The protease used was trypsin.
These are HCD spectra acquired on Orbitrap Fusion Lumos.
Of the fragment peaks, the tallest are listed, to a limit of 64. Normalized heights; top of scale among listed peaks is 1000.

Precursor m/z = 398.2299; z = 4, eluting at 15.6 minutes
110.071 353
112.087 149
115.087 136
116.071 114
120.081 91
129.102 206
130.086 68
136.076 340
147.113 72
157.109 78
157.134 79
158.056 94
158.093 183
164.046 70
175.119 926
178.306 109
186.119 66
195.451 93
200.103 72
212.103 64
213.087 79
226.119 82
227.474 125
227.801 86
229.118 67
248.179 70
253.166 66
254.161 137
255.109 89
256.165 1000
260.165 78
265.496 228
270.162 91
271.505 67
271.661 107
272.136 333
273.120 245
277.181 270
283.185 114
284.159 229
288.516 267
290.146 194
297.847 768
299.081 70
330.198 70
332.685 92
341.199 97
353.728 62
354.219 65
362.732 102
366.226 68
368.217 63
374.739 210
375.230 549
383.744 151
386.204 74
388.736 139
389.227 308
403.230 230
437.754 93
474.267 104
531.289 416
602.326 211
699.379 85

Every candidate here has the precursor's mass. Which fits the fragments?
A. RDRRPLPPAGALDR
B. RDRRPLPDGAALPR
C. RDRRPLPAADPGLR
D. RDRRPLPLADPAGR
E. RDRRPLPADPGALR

Option A. Counting the matched b and y ions gives 14 for A, 8 for B, 8 for C, 8 for D and 8 for E.

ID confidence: 0.99
Peak identities:
- 112.087: Imm-R-NH3
- 157.109: y1-H2O
- 158.093: y1-NH3
- 175.119: y1
- 195.451: b4^3
- 200.103: AGA internal
- 226.119: PAG internal
- 227.801: b5^3
- 229.118: LD internal
- 254.161: RP internal
- 255.109: b2-NH3
- 265.496: b6^3
- 272.136: b2
- 273.120: y2-NH3
- 284.159: b4-NH3^2
- 290.146: y2
- 297.847: b7^3
- 330.198: b8^3
- 332.685: b5-NH3^2
- 341.199: b5^2
- 386.204: y3-NH3
- 388.736: b6-H2O^2
- 389.227: b6-NH3^2
- 403.230: y3
- 437.754: b7-NH3^2
- 474.267: y4
- 531.289: y5
- 602.326: y6
- 699.379: y7